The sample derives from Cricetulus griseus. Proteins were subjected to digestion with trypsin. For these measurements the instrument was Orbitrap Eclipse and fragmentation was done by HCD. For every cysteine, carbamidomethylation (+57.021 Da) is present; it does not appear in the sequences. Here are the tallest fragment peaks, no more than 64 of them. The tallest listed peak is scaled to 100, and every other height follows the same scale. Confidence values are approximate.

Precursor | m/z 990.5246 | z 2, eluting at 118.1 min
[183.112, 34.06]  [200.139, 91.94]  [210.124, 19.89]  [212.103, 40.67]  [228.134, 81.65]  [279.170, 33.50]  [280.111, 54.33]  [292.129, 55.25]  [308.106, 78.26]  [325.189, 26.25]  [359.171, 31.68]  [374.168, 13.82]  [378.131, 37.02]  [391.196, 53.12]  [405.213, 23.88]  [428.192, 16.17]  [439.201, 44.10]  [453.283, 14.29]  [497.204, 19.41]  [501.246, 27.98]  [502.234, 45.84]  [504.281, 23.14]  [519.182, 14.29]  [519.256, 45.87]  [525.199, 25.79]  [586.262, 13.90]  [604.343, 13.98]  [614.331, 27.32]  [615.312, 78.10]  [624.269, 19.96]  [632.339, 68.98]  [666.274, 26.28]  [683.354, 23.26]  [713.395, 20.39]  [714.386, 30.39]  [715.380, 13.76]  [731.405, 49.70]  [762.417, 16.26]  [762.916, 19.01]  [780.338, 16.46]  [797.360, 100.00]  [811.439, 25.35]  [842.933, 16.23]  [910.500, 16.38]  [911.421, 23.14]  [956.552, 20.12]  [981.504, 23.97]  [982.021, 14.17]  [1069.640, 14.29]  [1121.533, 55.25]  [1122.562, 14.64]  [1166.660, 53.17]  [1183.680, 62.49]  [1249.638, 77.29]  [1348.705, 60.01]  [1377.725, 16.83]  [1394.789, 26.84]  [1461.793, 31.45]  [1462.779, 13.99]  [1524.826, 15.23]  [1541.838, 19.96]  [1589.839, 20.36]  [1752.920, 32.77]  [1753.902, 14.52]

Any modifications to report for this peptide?
No modifications to list.

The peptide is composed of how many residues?
Its length is 16 residues.

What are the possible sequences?
* QVYQIVKPLNPNFCFL | near certain, 99%

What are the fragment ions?
y6 = 797.360 | a2 = 200.139 | b2 = 228.134 | FC internal = 308.106 | b5-NH3 = 615.312 | y10 = 1249.638 | b5 = 632.339 | b10 = 1183.680 | y11 = 1348.705 | YQ internal = 292.129 | y9 = 1121.533 | FC-CO internal = 280.111 | b10-NH3 = 1166.660 | b3 = 391.196 | b6 = 731.405 | b4 = 519.256 | b4-NH3 = 502.234 | y3 = 439.201 | NP internal = 212.103 | y2 = 279.170 | y14 = 1752.920 | PNF internal = 359.171 | y12 = 1461.793 | b6-NH3 = 714.386 | b4-H2O = 501.246 | b5-H2O = 614.331 | b12 = 1394.789 | PLN internal = 325.189 | parent-H2O++ = 981.504 | YQI internal = 405.213 | PLNPNF internal = 683.354 | VYQI internal = 504.281 | b6-H2O = 713.395 | y13 = 1589.839 | b8 = 956.552 | b13 = 1541.838 | b2-H2O = 210.124 | b13-NH3++ = 762.916 | y6-NH3 = 780.338 | b13-H2O++ = 762.417 | b14-NH3++ = 842.933 | b13-NH3 = 1524.826 | KPLN internal = 453.283 | b9 = 1069.640 | parent-NH3++ = 982.021 | a5 = 604.343 | y4 = 586.262 | b3-NH3 = 374.168

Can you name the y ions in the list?
y2, y3, y4, y6, y9, y10, y11, y12, y13 and y14.